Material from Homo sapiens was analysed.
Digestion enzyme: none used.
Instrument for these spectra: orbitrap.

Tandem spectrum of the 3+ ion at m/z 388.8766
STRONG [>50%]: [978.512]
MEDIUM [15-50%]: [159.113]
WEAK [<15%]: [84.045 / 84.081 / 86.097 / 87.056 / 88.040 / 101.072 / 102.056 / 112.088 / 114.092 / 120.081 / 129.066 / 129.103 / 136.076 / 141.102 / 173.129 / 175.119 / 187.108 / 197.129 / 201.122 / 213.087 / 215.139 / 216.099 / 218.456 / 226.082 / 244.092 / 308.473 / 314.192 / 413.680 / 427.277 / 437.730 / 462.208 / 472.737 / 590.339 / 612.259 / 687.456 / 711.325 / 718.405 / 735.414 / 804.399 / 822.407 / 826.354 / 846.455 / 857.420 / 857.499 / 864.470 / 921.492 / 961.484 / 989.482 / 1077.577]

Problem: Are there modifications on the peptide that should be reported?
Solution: Negative.

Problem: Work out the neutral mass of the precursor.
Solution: 1163.608 Da; that is (m/z − 1.00728) times 3.

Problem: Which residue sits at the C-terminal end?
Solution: The residue is arginine (R).

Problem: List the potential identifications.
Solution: SVNEQYIRR
Assignment confidence: 99%
Not ruled out: n/a

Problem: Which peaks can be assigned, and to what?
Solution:
mz,ion
84.045,imm E-H2O
86.097,imm L/I
87.056,imm N
101.072,imm Q
102.056,imm E
112.088,imm R-NH3
136.076,imm Y
159.113,a2+
175.119,y1+
187.108,b2+
216.099,NE-CO internal
226.082,NE-H2O internal
244.092,NE internal
314.192,y2-NH3+
427.277,y3-NH3+
590.339,y4-NH3+
718.405,y5-NH3+
846.455,y6-H2O+
864.470,y6+
961.484,y7-NH3+
978.512,y7+
1077.577,y8+

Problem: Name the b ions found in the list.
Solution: b2.

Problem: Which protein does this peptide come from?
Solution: SRSF protein kinase 1 (SRPK1, Q96SB4), residues 222 to 230.

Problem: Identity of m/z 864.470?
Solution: The m/z 864.470 peak is y6+, meaning the last 6 residues (EQYIRR), charge 1+.

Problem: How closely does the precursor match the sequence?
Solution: Computed m/z 388.8755, giving +2.8 ppm error.